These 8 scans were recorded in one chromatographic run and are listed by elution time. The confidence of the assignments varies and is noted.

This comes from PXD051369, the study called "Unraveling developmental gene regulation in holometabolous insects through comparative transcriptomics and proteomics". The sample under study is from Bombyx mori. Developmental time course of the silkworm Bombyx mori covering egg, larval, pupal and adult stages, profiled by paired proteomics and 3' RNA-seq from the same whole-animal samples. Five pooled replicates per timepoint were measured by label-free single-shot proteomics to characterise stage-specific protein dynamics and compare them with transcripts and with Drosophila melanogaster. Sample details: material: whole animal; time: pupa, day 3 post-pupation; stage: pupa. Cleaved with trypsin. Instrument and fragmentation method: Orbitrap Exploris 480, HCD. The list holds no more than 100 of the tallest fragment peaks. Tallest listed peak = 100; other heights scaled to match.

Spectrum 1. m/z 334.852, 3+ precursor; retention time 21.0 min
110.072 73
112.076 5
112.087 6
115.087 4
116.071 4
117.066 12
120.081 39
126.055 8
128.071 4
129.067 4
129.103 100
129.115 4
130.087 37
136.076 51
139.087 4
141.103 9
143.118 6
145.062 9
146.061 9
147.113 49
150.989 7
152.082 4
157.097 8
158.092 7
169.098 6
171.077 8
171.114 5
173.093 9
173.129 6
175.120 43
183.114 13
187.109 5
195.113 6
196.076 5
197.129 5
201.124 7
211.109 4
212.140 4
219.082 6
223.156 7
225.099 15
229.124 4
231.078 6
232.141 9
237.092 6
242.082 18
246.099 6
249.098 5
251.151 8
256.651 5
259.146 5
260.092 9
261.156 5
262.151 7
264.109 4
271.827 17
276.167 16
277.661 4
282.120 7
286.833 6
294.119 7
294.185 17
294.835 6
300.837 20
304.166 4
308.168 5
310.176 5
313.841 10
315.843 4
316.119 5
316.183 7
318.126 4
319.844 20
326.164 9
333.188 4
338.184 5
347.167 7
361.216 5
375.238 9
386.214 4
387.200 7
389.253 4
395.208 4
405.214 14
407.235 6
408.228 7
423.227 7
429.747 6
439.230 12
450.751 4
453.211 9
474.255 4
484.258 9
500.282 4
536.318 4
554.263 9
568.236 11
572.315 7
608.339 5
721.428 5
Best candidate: GSHLK[+57.0215]EFK
Estimated confidence: fair
Peaks accounted for:
mz,ion
129.103,y1-H2O
110.072,imm(H)
147.113,y1
120.081,imm(F)
130.087,y1-NH3
294.185,y2
405.214,y3-H2O
117.066,a2
145.062,b2
282.120,b3
423.227,y3
429.747,y6^2+
286.833,y6^3+
608.339,y4
361.216,y5^2+
721.428,y5
338.184,internal-SHL
395.208,b4
264.109,b3-H2O
315.843,y7^3+

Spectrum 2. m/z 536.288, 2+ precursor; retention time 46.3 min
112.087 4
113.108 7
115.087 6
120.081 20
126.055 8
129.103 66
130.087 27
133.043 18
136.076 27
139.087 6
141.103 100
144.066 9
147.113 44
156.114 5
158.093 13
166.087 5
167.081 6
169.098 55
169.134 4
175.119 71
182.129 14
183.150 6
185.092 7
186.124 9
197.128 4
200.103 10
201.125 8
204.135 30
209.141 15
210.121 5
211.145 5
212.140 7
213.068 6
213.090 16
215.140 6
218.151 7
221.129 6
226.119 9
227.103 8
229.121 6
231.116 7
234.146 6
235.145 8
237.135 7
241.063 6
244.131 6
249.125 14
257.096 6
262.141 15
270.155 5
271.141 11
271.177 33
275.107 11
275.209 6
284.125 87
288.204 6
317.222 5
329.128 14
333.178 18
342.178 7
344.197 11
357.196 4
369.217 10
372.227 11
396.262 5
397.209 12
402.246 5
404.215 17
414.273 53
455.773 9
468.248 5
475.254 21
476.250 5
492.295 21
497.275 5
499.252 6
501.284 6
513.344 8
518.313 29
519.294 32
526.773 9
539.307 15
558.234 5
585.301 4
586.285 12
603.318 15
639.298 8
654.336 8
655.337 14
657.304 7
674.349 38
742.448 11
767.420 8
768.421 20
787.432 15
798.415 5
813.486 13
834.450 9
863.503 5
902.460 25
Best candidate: C[+57.0215]PATQVPLGK selected as M+1
Estimated confidence: firm
Elemental formula: C46H79N13O14S; Intensity explained: 22%; Cleavages seen: 8 of 9; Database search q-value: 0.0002; Order taken from the database: T4-Q5
Peaks accounted for:
mz,ion
129.103,y1-H2O
414.273,y4
147.113,y1
204.135,y2
130.087,y1-NH3
133.043,a1
329.128,b3
813.486,y8
742.448,y7
455.773,y9^2+
186.124,y2-H2O
513.344,y5
639.298,b6-H2O
657.304,b6
317.222,y3
558.234,b5
396.262,y4-H2O

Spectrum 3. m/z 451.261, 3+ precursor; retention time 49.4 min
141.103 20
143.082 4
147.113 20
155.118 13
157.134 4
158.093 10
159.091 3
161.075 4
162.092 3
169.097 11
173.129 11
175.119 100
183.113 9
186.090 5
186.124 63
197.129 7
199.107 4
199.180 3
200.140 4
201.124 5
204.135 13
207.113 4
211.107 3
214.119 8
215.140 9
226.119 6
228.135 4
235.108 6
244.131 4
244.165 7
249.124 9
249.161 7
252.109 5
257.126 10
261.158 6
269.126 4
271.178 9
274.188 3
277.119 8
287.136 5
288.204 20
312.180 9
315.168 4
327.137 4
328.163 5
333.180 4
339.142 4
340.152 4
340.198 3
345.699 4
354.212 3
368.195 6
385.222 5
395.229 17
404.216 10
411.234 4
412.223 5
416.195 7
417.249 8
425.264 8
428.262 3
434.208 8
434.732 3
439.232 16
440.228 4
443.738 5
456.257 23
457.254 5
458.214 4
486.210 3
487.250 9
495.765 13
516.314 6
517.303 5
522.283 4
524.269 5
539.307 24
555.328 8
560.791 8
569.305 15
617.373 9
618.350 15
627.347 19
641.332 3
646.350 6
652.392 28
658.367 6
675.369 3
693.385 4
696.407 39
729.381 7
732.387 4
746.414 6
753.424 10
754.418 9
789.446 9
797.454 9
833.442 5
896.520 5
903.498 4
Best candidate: KAANAVTPT[-18.0106]VELR
Estimated confidence: fair
Peaks accounted for:
mz,ion
175.119,y1
696.407,y6
456.257,b5
288.204,y2
439.232,b5-NH3
158.093,y1-NH3
257.126,internal-AAN
753.424,b8
271.178,b3
797.454,y7
183.113,b2-NH3
555.328,b6
417.249,y3
368.195,b4-NH3
516.314,y4
385.222,b4
896.520,y8
328.163,internal-AANA
200.140,b2
340.198,y6-NH3^2+
428.262,a5

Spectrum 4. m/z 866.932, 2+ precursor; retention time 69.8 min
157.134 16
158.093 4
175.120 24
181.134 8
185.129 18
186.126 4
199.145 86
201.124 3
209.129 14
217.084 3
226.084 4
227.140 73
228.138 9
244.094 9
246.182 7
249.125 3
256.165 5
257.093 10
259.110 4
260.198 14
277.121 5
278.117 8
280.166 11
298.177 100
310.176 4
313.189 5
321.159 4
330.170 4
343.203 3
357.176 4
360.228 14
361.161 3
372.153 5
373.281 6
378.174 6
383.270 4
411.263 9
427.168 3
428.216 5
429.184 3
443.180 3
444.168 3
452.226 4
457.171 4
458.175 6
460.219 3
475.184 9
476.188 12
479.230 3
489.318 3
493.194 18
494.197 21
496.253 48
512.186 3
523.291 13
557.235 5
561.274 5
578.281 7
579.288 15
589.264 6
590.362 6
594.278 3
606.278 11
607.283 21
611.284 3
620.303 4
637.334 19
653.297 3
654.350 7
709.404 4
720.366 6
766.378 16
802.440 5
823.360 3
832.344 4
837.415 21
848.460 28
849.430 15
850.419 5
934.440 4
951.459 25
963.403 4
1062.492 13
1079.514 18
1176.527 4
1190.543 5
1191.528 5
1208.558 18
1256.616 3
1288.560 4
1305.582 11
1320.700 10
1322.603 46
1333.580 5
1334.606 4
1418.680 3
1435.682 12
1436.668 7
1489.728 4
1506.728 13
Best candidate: [+42.0106]-AIAINEQNAENYNVK
Estimated confidence: good
Elemental formula: C74H117N21O27; Intensity explained: 58%; Cleavages seen: 12 of 14; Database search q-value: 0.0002; Protein: Putative cuticle protein (BmorCPH3, C0H6F9); Order taken from the database: A1-I2, V14-K15
Peaks accounted for:
mz,ion
298.177,b3
199.145,a2
227.140,b2
1322.603,y11
951.459,y8
837.415,y7
637.334,y5
185.129,internal-IA
1208.558,y10
1079.514,y9
157.134,internal-IA-CO
766.378,y6
209.129,b2-H2O
360.228,y3
1062.492,y9-NH3
523.291,y4
1506.728,y13
1435.682,y12
1305.582,y11-NH3
280.166,b3-H2O
411.263,b4
244.094,internal-NE
278.117,internal-NY
654.350,b6
246.182,y2
1190.543,y10-H2O
428.216,internal-AINE
1191.528,y10-NH3
372.153,internal-NEQ
357.176,internal-INE
934.440,y8-NH3
226.084,internal-NE-H2O
383.270,a4
620.303,y5-NH3
343.203,y3-NH3
653.297,y11-NH3^2+

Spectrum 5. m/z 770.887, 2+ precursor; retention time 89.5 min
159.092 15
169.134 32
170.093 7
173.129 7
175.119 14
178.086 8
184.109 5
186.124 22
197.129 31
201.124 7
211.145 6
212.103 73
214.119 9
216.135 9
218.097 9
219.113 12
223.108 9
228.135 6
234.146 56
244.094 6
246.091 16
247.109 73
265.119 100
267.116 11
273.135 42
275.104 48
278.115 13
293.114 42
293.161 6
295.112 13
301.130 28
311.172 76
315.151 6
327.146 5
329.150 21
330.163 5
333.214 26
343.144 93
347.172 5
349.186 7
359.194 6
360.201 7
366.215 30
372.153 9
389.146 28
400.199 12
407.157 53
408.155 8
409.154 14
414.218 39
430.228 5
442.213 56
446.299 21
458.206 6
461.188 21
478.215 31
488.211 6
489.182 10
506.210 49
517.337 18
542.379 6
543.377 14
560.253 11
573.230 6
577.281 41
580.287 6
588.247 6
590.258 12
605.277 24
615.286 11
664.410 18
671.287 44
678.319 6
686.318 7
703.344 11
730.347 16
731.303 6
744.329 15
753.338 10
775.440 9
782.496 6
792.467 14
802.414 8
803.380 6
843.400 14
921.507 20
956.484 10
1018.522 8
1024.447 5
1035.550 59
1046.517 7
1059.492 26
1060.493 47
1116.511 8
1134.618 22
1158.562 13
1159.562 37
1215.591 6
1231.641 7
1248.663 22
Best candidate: [+42.0106]-SYNVNEQFALVSK
Estimated confidence: fair
Peaks accounted for:
mz,ion
265.119,a2
1035.550,y9
234.146,y2
407.157,b3
275.104,b2-H2O
293.114,b2
389.146,b3-H2O
333.214,y3
1248.663,y11
1134.618,y10
446.299,y4
921.507,y8
517.337,y5
664.410,y6
792.467,y7
775.440,y7-NH3
372.153,internal-NEQ
216.135,y2-H2O
1018.522,y9-NH3
1231.641,y11-NH3
488.211,b4-H2O
731.303,b6-H2O
1024.447,b8
347.172,internal-QFA

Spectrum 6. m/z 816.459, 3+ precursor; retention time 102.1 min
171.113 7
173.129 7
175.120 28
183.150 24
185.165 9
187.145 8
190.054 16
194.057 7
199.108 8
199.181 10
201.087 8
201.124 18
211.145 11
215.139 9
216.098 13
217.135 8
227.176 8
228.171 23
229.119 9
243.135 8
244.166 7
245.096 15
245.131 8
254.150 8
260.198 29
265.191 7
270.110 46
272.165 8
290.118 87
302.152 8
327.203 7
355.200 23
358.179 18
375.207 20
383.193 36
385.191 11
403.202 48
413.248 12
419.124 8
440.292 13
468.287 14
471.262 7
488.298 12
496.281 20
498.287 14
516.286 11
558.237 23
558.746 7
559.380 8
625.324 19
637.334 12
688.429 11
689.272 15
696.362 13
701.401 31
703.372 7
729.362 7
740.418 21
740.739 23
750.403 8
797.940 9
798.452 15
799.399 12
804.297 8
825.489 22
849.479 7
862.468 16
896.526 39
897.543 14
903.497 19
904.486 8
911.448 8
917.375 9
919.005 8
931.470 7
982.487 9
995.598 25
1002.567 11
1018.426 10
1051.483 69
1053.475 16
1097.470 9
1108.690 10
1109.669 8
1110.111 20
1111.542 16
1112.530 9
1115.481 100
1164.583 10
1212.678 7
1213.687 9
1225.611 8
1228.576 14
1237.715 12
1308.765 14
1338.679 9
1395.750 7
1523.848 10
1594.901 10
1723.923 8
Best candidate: KVPGDLLEASQAEIVAHESLVLK selected as M+1
Estimated confidence: firm
Elemental formula: C109H184N28O35; Intensity explained: 19%; Cleavages seen: 14 of 22; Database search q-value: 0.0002; Protein: alpha-glucosidase (BmMal2, D8KY55); Order taken from the database: K1-V2, P3-L6, S10-Q11, S19-V21, L22-K23
Peaks accounted for:
mz,ion
896.526,y8
260.198,y2
995.598,y9
228.171,b2
825.489,y7
1110.111,y21^2+
862.468,y16^2+
1308.765,y12
1237.715,y11
413.248,y7^2+
211.145,b2-NH3
688.429,y6
1523.848,y14
1108.690,y10
1594.901,y15
797.940,y15^2+
1338.679,b13
919.005,y17^2+
559.380,y5
1723.923,y16

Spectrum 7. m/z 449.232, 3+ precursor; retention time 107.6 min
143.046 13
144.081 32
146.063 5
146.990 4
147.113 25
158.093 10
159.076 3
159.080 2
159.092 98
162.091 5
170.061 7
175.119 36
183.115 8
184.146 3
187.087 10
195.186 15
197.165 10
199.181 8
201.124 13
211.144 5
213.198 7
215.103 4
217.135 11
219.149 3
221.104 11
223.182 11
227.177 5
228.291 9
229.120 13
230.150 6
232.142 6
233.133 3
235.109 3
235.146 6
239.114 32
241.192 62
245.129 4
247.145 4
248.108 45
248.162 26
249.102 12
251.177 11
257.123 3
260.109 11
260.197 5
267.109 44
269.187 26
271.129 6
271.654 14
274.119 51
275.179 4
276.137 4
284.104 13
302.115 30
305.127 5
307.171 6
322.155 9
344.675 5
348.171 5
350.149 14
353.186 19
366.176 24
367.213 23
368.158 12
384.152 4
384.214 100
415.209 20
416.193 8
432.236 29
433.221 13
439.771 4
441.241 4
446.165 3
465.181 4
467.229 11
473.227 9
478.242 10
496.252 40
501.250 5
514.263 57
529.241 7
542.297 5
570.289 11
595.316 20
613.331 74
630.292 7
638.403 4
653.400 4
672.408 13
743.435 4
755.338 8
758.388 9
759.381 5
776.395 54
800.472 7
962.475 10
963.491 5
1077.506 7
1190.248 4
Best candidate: [+42.0106]-ILDWYVEHTK
Estimated confidence: good
Elemental formula: C64H92N14O18; Intensity explained: 63%; Cleavages seen: 7 of 9; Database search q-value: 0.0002; Protein: Transaldolase (Q1HPK3); Order taken from the database: I1-L2, E7-H8
Peaks accounted for:
mz,ion
384.214,b3
159.092,imm(W)
613.331,y5
241.192,a2
514.263,y4
776.395,y6
274.119,internal-DW-CO
267.109,internal-EH
496.252,y4-H2O
239.114,internal-HT
302.115,internal-DW
248.162,y2
269.187,b2
147.113,y1
366.176,internal-VEH
367.213,y3-H2O
595.316,y5-H2O
350.149,internal-WY
229.120,internal-LD
201.124,internal-LD-CO
368.158,internal-EHT
251.177,b2-H2O
570.289,b4
221.104,internal-HT-H2O
467.229,internal-VEHT
962.475,y7
758.388,y6-H2O
473.227,y7-NH3^2+
322.155,internal-WY-CO
529.241,internal-YVEH
1077.506,y8
230.150,y2-H2O
307.171,y5^2+
542.297,a4
348.171,internal-VEH-H2O
465.181,internal-DWY

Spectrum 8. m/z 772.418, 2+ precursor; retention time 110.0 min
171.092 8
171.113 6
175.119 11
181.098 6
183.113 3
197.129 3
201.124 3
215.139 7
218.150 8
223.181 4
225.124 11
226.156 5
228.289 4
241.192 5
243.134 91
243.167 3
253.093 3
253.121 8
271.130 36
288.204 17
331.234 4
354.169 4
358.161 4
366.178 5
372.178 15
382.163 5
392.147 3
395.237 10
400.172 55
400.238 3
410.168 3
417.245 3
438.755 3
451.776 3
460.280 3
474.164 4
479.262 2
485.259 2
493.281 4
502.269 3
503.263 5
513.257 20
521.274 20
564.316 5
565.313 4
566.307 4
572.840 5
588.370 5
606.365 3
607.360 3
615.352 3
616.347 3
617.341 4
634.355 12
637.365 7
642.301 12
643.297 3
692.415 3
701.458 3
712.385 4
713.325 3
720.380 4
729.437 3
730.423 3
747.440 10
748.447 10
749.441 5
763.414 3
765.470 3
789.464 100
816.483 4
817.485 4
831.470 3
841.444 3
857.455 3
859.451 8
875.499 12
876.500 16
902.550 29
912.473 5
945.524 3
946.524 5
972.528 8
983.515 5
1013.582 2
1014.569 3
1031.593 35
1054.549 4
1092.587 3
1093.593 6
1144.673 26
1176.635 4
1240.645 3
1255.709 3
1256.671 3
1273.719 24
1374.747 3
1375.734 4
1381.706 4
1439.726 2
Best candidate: [+42.0106]-DIELEIPKFEIR
Estimated confidence: tentative
Peaks accounted for:
mz,ion
789.464,y6
243.134,a2
400.172,b3
271.130,b2
1031.593,y8
902.550,y7
1144.673,y9
1273.719,y10
513.257,b4
288.204,y2
372.178,a3
642.301,b5
175.119,y1
395.237,y6^2+
253.121,b2-H2O
637.365,y10^2+
564.316,y4
226.156,internal-PK
382.163,b3-H2O
572.840,y9^2+
692.415,y5
417.245,y3
1255.709,y10-H2O
451.776,y7^2+
502.269,internal-PKFE
763.414,prec-H2O^2+
615.352,internal-PKFEI
1014.569,y8-NH3
485.259,a4
1013.582,y8-H2O